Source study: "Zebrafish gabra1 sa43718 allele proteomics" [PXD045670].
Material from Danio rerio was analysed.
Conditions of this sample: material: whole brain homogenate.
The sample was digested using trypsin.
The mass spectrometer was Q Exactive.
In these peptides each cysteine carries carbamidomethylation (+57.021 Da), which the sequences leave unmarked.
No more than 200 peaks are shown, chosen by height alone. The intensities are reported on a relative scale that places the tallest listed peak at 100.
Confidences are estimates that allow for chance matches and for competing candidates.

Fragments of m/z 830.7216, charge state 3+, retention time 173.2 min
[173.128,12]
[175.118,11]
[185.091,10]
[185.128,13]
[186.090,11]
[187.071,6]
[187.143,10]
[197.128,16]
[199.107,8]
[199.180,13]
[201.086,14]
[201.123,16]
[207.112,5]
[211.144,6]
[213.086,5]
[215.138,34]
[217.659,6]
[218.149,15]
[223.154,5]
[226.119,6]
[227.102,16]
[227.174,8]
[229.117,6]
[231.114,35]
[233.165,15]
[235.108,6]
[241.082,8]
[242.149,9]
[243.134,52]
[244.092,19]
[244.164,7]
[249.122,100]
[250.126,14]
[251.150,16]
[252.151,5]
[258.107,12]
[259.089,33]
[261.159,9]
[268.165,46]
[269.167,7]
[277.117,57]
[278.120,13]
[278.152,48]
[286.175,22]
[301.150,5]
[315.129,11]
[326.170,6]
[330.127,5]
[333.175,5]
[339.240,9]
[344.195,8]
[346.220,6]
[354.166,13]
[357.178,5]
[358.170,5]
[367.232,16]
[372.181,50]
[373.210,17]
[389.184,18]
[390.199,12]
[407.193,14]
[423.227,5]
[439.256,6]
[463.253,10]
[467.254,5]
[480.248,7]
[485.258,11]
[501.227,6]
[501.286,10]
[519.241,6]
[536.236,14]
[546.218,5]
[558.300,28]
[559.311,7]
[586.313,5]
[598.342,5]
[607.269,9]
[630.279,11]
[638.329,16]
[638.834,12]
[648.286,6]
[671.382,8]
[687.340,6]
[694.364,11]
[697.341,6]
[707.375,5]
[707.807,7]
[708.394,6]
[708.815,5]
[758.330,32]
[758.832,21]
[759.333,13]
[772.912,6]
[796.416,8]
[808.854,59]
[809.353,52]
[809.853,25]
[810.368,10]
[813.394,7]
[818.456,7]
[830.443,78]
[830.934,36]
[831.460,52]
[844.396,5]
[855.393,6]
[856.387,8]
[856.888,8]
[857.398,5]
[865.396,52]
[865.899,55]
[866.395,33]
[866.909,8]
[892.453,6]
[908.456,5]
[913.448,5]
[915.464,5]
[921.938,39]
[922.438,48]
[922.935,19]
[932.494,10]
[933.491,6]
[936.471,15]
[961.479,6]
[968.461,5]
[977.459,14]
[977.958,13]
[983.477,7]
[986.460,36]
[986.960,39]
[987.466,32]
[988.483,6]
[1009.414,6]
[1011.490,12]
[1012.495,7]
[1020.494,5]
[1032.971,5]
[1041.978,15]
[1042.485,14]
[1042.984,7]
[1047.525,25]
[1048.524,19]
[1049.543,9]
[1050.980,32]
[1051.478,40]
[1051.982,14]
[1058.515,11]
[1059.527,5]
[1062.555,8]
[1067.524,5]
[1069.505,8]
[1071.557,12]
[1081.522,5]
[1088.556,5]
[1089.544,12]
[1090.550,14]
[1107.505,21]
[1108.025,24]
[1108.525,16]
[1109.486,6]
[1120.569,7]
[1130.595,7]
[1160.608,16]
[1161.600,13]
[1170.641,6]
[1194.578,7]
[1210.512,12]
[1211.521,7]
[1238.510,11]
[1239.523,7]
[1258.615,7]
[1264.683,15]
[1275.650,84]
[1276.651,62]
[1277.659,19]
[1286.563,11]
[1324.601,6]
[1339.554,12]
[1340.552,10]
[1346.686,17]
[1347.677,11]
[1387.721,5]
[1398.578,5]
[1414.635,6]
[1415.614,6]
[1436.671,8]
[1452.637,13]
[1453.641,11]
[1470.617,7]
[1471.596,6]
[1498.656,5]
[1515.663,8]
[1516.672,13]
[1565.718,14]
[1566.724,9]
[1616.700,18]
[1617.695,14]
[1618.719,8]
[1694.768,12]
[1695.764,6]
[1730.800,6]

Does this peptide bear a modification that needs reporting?
The answer is no.

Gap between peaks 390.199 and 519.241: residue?
Between the peaks lies a gap of 129.042, matching glutamate (E), for which the residue mass is 129.043.

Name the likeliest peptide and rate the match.
#1 EFLEELLTTQCDRFTAEEMK, 0.99

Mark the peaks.
- 249.12: a2
- 250.13: a2 13C
- 277.12: b2
- 278.12: b2 13C
- 278.15: y2
- 330.13: int. AEE
- 389.18: y3-H2O
- 390.20: b3
- 407.19: y3
- 485.26: int. LEEL
- 519.24: b4
- 536.24: y4
- 607.27: y5
- 630.28: b5-H2O
- 648.29: b5
- 707.81: y11²⁺
- 758.33: y12²⁺
- 758.83: y12²⁺ 13C
- 759.33: y12²⁺ 13C2
- 808.85: y13²⁺
- 809.35: y13²⁺ 13C
- 809.85: y13²⁺ 13C2
- 855.39: y7
- 856.39: y14-H2O²⁺
- 856.89: y14-H2O²⁺ 13C
- 865.40: y14²⁺
- 865.90: y14²⁺ 13C
- 866.40: y14²⁺ 13C2
- 921.94: y15²⁺
- 922.44: y15²⁺ 13C
- 922.94: y15²⁺ 13C2
- 977.46: y16-H2O²⁺
- 977.96: y16-H2O²⁺ 13C
- 986.46: y16²⁺
- 986.96: y16²⁺ 13C
- 987.47: y16²⁺ 13C2
- 1011.49: y8
- 1012.50: y8 13C
- 1041.98: y17-H2O²⁺
- 1042.49: y17-H2O²⁺ 13C
- 1042.98: y17-H2O²⁺ 13C2
- 1050.98: y17²⁺
- 1051.48: y17²⁺ 13C
- 1051.98: y17²⁺ 13C2
- 1109.49: y9-NH3
- 1515.66: y12
- 1516.67: y12 13C
- 1616.70: y13
- 1617.70: y13 13C

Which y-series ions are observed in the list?
y2, y3, y4, y5, y7, y8, y11, y12, y13, y14, y15, y16 and y17.

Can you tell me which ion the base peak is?
The peak at m/z 249.122 belongs to a2, i.e. the first 2 residues (EF), charge 1+, minus CO.